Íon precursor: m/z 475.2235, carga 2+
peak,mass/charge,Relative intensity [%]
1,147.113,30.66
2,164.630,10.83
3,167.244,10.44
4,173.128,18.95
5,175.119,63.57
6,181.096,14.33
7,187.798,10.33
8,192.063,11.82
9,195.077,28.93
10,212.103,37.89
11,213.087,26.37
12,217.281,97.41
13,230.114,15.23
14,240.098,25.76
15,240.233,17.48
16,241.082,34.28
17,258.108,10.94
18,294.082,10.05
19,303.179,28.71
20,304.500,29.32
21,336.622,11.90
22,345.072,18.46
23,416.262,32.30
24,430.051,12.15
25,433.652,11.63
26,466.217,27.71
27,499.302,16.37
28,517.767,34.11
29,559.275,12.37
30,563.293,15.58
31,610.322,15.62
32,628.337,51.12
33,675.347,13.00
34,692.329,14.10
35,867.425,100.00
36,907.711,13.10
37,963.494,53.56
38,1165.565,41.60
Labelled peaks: 175.119 [y1 +R], 303.179 [y2 +Q], 416.262 [y3 +L], 563.293 [y4 +M[Oxidation]], 692.329 [y5 +E], 258.108 [b2 +QE], 499.302 [y4-CH4SO], 628.337 [y5-CH4SO], 240.098 [b2-H2O], 241.082 [b2-NH3], 230.114 [a2], 466.217 [precursor-H2O 2+]
Best candidate: QEEM[Oxidation]LQR
Conf.: 0.98
Alternatives: none close
Theoretical neutral mass: 948.4335 Da
Precursor mass error: -1.1 ppm
Intensity explained: 33%
Bonds covered: 5 of 6
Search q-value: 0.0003
Measured neutral mass: 948.432 Da
Peptide ends: one end was not made by the enzyme
Residues the ladder does not order: Q1-E2

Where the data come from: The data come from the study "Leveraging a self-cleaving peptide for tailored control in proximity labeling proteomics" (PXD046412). Derived from Homo sapiens. The sample: material: cells; extract: streptavidin pull-down of biotinylated proteins. The digesting enzyme was trypsin. Instrument | Q Exactive HF. Charge deconvolution was applied to those fragments whose charge was readable.